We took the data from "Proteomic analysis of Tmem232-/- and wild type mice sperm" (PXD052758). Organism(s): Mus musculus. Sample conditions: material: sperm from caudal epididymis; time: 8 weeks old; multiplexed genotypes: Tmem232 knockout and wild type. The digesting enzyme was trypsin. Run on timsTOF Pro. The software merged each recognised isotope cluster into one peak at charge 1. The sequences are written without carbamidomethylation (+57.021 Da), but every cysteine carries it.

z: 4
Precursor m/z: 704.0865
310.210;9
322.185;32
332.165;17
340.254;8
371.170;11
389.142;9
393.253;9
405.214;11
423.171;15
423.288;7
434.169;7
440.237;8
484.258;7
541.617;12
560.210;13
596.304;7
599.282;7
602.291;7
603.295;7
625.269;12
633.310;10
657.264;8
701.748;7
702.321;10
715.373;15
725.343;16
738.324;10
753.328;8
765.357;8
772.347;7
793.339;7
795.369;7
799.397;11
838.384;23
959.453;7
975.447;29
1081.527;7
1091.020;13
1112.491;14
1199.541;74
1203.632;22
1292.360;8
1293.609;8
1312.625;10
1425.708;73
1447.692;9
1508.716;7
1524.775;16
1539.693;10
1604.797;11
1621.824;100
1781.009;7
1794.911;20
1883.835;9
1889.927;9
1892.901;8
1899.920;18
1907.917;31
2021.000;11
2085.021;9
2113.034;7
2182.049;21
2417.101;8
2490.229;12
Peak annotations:
* 322.19 = y2
* 625.27 = y5
* 838.38 = y7
* 975.45 = y8
* 1112.49 = y9
* 1199.54 = y10
* 1312.63 = y11
* 1425.71 = y12
* 1524.78 = y13
* 1621.82 = y14
* 1907.92 = y17
* 2021.00 = y18
* 1091.02 = y19++
* 2490.23 = y22
* 423.17 = b3
* 633.31 = b5
* 793.34 = b6
* 1604.80 = y14-NH3
* 1889.93 = y17-H2O
* 310.21 = VPL internal
* 484.26 = PLCI internal
* 599.28 = PLCID internal
Assignment: YCVPLCIDGNPVLLSHHNVMGDFR
Match confidence: 99%
Competing matches: none in contention
Calculated mass: 2812.3247 Da
Precursor error: -2.8 ppm
Matched intensity: 55%
Cleavages seen: 15 of 23
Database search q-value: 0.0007
From protein: F-actin-capping protein subunit alpha-3 (Capza3, P70190)
Location: 59-82
Protein's organism: Mus musculus
Neutral mass: 2812.317 Da
Order not shown by the fragments: Y1-C2, P4-L5, D8-N10, N18-V19, M20-D22, F23-R24